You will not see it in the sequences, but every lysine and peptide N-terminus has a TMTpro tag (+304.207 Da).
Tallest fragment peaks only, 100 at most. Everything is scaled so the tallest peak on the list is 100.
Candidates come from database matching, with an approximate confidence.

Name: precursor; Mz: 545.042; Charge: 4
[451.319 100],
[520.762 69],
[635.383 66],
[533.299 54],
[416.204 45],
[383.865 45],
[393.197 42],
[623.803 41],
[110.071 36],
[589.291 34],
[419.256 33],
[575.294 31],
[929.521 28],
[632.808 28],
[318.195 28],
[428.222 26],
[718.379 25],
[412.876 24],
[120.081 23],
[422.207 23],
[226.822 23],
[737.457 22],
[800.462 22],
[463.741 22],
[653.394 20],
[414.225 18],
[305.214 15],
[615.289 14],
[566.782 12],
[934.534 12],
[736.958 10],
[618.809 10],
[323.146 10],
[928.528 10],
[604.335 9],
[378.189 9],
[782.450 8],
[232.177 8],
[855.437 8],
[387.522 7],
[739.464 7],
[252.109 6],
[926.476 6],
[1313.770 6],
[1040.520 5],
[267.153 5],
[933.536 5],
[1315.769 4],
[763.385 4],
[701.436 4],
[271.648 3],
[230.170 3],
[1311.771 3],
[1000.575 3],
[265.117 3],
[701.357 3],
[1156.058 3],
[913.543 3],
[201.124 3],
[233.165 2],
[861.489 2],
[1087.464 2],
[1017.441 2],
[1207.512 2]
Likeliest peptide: NNAGGHANHSLFW(+15.99)K (90%)
PTMs: oxidation on W13; Calculated monoisotopic mass: 2176.1423 Da; Explained intensity: 64%; Bond coverage: 12 of 13; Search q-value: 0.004; Order taken from the database: none
Annotated peaks:
110.071: H immonium
120.081: F immonium
201.124: SL internal
252.109: NH internal
305.214: tag ion
323.146: HAN internal
393.197: b9(3+)
419.256: b1
422.207: b10(3+)
428.222: b6(2+)
451.319: y1
463.741: b7(2+)
520.762: b8(2+)
533.299: b2
589.291: b9(2+)
604.335: b3
623.803: b10-H2O(2+)
632.808: b10(2+)
635.383: y2-H2O
653.394: y2
701.357: b5-NH3
718.379: b5
782.450: y3-H2O
800.462: y3
855.437: b6
913.543: y4
926.476: b7
1000.575: y5
1040.520: b8

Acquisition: Protease: trypsin. Mass spectrometer: Orbitrap Fusion Lumos.